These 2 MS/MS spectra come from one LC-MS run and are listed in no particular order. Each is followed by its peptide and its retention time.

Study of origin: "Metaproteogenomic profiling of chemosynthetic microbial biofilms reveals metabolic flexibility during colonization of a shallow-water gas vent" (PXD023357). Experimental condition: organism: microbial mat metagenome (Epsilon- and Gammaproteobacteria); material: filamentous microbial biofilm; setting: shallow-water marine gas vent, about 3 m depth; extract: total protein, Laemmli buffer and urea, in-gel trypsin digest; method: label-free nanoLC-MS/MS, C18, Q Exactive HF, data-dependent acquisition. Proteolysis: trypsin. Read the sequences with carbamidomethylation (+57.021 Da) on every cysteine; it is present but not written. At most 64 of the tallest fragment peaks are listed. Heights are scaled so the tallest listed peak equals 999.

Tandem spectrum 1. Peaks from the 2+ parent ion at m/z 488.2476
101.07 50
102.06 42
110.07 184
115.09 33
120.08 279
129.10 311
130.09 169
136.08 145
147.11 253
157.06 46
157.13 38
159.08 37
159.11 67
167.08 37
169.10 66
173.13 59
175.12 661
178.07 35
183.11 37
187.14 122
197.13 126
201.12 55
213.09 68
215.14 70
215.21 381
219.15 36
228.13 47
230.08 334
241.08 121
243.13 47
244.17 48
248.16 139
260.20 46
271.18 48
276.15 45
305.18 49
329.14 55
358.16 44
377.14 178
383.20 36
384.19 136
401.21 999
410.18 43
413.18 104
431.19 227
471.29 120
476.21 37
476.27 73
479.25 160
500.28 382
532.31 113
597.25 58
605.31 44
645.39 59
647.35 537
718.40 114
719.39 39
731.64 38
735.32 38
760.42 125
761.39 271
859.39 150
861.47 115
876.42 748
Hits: {"VN[Deamidated]NFVPER": "confident"}
Assigned peaks: 401.21 -> y3, 876.42 -> y7, 175.12 -> y1, 647.35 -> y5, 500.28 -> y4, 230.08 -> int. N[Deamidated]N, 120.08 -> immonium F, 761.39 -> y6, 377.14 -> int. N[Deamidated]NF, 859.39 -> y7-17, 384.19 -> y3-17, 197.13 -> int. VP, 329.14 -> b3, 102.06 -> immonium E, 476.21 -> b4, 383.20 -> y3-18
Recorded at 54.4 min

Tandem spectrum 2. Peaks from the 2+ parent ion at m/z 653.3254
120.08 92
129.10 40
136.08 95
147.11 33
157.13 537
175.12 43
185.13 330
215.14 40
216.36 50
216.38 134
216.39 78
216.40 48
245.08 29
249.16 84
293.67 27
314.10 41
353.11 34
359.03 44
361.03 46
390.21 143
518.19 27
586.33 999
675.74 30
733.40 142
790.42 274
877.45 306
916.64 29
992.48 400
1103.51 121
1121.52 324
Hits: {"ALEDSGFPVGGTR": "confident"}
Assigned peaks: 586.33 -> y6, 157.13 -> a2, 992.48 -> y10, 185.13 -> b2, 1121.52 -> y11, 877.45 -> y9, 790.42 -> y8, 390.21 -> y4, 733.40 -> y7, 1103.51 -> y11-18, 120.08 -> immonium F, 175.12 -> y1, 245.08 -> int. ED, 293.67 -> y6(2+)
Recorded at 78.2 min